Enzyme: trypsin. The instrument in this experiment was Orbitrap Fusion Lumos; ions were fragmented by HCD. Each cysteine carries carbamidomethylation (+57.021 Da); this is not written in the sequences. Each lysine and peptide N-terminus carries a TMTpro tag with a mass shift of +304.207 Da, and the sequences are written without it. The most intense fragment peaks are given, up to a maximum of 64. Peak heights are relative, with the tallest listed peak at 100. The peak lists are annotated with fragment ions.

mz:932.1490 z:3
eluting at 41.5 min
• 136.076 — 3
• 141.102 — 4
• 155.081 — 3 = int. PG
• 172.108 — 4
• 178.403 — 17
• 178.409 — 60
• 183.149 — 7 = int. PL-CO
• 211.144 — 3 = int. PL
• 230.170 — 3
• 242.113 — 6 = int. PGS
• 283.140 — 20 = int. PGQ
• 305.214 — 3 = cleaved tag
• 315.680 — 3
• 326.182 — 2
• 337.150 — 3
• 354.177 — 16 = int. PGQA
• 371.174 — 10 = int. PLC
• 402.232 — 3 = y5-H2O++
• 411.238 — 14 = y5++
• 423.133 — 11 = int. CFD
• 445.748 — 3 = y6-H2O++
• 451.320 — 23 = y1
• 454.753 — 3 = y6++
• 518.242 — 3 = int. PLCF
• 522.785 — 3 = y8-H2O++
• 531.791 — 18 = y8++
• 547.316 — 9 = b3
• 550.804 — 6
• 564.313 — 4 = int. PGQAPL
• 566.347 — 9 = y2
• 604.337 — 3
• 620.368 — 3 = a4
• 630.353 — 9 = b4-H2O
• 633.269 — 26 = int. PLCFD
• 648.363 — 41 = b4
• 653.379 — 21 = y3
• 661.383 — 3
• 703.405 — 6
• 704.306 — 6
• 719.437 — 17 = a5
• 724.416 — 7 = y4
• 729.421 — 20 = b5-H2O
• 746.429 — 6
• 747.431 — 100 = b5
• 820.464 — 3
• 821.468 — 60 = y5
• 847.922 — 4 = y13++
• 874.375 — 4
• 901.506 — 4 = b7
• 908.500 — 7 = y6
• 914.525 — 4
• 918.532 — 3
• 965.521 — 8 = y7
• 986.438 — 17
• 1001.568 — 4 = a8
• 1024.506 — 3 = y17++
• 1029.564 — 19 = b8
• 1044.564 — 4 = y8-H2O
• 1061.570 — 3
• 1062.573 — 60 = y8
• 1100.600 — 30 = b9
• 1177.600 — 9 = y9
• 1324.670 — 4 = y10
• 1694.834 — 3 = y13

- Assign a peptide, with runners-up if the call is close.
  GGQTVPGQAPLCFDPGSPASDK
Chance of being right: 0.99

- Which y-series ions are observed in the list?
  y1, y2, y3, y4, y5, y6, y7, y8, y9, y10, y13 and y17.

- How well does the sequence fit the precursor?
  By calculation the m/z is 932.1490, which means an error of 0.0 ppm.